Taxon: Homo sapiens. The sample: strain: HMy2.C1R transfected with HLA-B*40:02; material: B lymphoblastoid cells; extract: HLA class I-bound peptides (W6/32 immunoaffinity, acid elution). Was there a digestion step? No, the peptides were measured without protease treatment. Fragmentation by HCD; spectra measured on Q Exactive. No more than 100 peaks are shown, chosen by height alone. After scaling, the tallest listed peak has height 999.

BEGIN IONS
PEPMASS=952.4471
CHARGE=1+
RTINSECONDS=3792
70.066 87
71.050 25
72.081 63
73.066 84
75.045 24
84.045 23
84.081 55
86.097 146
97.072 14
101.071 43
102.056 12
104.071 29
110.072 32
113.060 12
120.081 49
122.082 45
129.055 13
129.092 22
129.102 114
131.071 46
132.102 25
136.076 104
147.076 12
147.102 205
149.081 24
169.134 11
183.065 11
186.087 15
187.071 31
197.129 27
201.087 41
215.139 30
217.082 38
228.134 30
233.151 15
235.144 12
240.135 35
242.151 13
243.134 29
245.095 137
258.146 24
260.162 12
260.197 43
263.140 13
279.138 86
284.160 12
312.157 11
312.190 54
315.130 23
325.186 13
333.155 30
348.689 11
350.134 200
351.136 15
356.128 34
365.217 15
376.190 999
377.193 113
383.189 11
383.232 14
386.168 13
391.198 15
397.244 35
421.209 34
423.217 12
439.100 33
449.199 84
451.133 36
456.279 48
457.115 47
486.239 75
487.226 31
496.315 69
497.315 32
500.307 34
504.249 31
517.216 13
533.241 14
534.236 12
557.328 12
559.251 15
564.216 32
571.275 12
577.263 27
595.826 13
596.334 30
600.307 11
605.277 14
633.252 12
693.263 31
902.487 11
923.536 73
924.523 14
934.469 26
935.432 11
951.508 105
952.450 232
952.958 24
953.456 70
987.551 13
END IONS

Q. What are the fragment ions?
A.
132.10 y1
279.14 y2
376.19 y3
504.25 y4
187.07 b2
350.13 b3
449.20 b4
577.26 b5
215.14 y2-CH4SO
312.19 y3-CH4SO
486.24 y4-H2O
487.23 y4-NH3
559.25 b5-H2O
421.21 a4
952.45 parent
228.13 VQ internal
235.14 YV-CO internal
245.10 PM[+15.9949] internal
263.14 YV internal
325.19 VQP internal
391.20 YVQ internal
70.07 immonium P
72.08 immonium V
84.05 immonium E-H2O
86.10 immonium L/I
101.07 immonium Q
102.06 immonium E
136.08 immonium Y
351.14 b3 13C
377.19 y3 13C
953.46 parent 13C

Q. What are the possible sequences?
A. GEYVQPM[+15.9949]L (prob. 99%)

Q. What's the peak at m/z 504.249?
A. The signal at m/z 504.249 is annotated y4: the last 4 residues (QPML), charge 1+.

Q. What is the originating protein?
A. Transport and Golgi organization protein 2 homolog (TANGO2, Q6ICL3), residues 214 to 221.